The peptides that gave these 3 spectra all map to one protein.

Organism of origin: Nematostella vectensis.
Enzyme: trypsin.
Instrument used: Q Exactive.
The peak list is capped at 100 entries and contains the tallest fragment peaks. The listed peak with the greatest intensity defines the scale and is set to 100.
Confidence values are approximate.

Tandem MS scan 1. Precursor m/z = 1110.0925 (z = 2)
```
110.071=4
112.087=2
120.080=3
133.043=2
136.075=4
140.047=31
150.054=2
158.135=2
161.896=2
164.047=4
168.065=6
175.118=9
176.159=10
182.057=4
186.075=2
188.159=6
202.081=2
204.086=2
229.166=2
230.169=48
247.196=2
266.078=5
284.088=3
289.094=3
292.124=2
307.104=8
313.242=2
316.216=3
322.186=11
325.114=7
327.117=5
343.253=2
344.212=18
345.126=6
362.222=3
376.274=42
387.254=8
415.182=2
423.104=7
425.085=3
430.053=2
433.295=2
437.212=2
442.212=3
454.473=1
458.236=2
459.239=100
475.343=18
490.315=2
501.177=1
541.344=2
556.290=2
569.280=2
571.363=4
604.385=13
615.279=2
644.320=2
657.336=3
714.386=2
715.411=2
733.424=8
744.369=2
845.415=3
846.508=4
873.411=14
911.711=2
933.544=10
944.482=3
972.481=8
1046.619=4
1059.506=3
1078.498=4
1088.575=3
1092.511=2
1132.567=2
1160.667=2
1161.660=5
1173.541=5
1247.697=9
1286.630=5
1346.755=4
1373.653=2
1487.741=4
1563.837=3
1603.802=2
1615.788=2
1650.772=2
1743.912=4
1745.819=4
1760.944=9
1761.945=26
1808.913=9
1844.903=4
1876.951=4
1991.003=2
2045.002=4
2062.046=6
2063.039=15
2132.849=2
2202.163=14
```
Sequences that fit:
1) [+229.1629]-NDPTSEVSNLSLEEVK[+229.1629], very strong, 99%
Peak identities: {"202.081": "int(SN)", "230.169": "intact tag", "316.216": "a1", "344.212": "b1", "376.274": "y1", "415.182": "int(PTSE)", "442.212": "b2-NH3", "459.239": "b2", "475.343": "y2", "556.290": "b3", "604.385": "y3", "657.336": "b4", "715.411": "y4-H2O", "733.424": "y4", "744.369": "b5", "845.415": "a6", "846.508": "y5", "873.411": "b6", "933.544": "y6", "944.482": "a7", "972.481": "b7", "1046.619": "y7", "1059.506": "b8", "1160.667": "y8", "1173.541": "b9", "1247.697": "y9", "1286.630": "b10", "1346.755": "y10", "1373.653": "b11", "1615.788": "b13", "1743.912": "y14-NH3", "1760.944": "y14"}

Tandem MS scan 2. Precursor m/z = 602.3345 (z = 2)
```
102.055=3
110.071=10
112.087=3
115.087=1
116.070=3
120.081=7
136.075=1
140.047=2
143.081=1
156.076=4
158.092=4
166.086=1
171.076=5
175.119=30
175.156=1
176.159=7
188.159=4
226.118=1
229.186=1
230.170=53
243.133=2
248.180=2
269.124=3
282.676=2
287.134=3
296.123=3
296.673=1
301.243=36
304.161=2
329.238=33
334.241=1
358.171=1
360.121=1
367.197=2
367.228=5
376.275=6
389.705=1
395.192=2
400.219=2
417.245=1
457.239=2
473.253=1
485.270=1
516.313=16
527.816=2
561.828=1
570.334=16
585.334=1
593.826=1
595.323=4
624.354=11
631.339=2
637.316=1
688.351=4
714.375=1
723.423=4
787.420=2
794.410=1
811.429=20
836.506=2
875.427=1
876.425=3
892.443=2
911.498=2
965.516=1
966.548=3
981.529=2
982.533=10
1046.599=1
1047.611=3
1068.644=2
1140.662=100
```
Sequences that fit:
1) [+229.1629]-VPM[+15.9949]DVLER, very strong, 99%
Peak identities: {"102.055": "imm(E)", "112.087": "imm(R-NH3)", "158.092": "y1-NH3", "175.119": "y1", "230.170": "intact tag", "287.134": "y2-NH3", "301.243": "a1", "304.161": "y2", "329.238": "b1", "360.121": "int(PM[+15.9949]D)", "400.219": "y3-NH3", "417.245": "y3", "516.313": "y4", "570.334": "precursor-CH4SO^2", "624.354": "b4-CH4SO", "631.339": "y5", "688.351": "b4", "714.375": "y6-CH4SO", "723.423": "b5-CH4SO", "787.420": "b5", "811.429": "y7-CH4SO", "836.506": "b6-CH4SO", "875.427": "y7"}

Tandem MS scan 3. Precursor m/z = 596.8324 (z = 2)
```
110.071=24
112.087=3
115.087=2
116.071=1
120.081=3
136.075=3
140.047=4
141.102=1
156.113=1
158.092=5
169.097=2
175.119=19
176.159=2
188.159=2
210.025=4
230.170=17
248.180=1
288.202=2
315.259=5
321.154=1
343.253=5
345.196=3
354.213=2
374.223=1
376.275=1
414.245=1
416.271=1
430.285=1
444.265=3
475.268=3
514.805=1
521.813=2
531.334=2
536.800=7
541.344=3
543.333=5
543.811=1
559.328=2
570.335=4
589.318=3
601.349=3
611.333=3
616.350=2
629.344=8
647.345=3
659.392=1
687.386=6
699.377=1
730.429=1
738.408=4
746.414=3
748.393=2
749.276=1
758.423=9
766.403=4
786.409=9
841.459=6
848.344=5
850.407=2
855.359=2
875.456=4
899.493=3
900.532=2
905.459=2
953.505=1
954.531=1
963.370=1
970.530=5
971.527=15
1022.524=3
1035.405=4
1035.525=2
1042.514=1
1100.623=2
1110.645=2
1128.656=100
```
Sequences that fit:
1) [+229.1629]-ISEGAAM[+15.9949]IR, very strong, 99%
Peak identities: {"112.087": "imm(R-NH3)", "158.092": "y1-NH3", "175.119": "y1", "230.170": "intact tag", "288.202": "y2", "315.259": "a1", "343.253": "b1", "430.285": "b2", "531.334": "a3", "559.328": "b3", "570.335": "y6-CH4SO", "616.350": "b4", "659.392": "a5", "687.386": "b5", "699.377": "y7-CH4SO", "730.429": "a6", "758.423": "b6", "786.409": "y8-CH4SO", "841.459": "b7-CH4SO", "850.407": "y8", "905.459": "b7"}

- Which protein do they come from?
  pyridoxal 5'-phosphate synthase (glutamine hydrolyzing) (NEMVEDRAFT_v1g194582, A7SXL5).

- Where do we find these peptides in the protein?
  NDPTSEVSNLSLEEVK (11-26), ISEGAAMIR (174-182), VPMDVLER (226-233).

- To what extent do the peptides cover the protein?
  They account for 33 of the protein's 322 residues (10%).